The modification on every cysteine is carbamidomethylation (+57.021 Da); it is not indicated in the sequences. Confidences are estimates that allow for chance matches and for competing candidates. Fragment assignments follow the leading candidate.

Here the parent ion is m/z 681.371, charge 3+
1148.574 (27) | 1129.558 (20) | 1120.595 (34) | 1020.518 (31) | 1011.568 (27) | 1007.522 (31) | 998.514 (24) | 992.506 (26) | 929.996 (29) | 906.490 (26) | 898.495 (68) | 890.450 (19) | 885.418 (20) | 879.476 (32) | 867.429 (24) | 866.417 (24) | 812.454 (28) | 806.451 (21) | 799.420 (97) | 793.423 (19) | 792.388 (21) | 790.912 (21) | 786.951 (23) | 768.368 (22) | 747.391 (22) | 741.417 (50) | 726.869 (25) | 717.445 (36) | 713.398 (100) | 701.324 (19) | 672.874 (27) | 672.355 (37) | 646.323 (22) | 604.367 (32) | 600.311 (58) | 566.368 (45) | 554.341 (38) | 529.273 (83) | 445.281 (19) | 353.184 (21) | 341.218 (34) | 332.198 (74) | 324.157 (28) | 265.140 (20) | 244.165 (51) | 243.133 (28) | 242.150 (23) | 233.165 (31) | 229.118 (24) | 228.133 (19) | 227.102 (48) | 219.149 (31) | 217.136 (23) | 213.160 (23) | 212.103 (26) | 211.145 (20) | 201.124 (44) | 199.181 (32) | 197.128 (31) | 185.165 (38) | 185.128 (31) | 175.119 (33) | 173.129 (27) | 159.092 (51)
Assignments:
* 175.119 = y1
* 185.128 = b2
* 265.140 = y4^2
* 324.157 = internal PPE
* 332.198 = b3
* 445.281 = b4
* 529.273 = y4
* 600.311 = y5
* 713.398 = y6
* 799.420 = y14^2
* 812.454 = y7
Sequence: LAFLPPEPTYTVLAPEQR
Posterior probability: 90%
PTMs: none
Elemental formula: C96H148N22O27
Theoretical neutral mass: 2041.0884 Da
Explained intensity: 27%
Cleavages seen: 8 of 17
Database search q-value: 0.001

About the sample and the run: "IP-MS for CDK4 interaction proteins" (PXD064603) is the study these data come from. Sample species: Homo sapiens. Recorded for this sample: strain: HEK-293T; material: cells; genotype: Flag-CDK4 overexpression; treatment: anti-Flag immunoprecipitation; time: 48 h after transfection; extract: Flag M2-agarose pull-down, SDS-PAGE. The digest was prepared with trypsin. The mass spectrometer used was Orbitrap Fusion Lumos, with HCD as the fragmentation method.